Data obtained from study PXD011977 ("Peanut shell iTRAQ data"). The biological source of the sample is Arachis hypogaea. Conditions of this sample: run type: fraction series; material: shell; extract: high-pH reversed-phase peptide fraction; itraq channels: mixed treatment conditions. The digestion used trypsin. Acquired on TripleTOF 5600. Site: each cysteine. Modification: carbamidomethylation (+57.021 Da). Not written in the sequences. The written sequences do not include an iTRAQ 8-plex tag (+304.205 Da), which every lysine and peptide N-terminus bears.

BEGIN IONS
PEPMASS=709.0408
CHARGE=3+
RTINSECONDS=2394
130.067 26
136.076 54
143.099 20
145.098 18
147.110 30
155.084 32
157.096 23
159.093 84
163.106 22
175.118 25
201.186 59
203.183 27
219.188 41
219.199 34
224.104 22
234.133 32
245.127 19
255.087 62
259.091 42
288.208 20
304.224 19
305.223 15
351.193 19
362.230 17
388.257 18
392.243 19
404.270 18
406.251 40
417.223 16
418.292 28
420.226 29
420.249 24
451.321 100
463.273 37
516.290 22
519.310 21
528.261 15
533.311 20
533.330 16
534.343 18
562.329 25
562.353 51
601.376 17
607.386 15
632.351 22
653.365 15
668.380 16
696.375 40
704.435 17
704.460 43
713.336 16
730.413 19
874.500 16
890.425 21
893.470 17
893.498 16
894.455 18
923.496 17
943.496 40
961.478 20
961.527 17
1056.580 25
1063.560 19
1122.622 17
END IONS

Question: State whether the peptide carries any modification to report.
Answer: No, nothing to report.

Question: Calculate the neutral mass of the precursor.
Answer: First m/z − 1.00728, then × 3: 2124.101 Da.

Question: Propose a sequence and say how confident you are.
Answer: SAVPSGASTGIYEALELR
Reliability: 0.99

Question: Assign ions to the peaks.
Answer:
* 136.076 = immonium Y
* 175.118 = y1
* 288.208 = y2
* 392.243 = b1
* 463.273 = b2
* 562.353 = b3
* 601.376 = y5
* 730.413 = y6
* 874.500 = b7
* 893.470 = y7
* 943.496 = b8-H2O
* 961.527 = b8
* 1063.560 = y9

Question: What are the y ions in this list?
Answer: y1, y2, y5, y6, y7 and y9.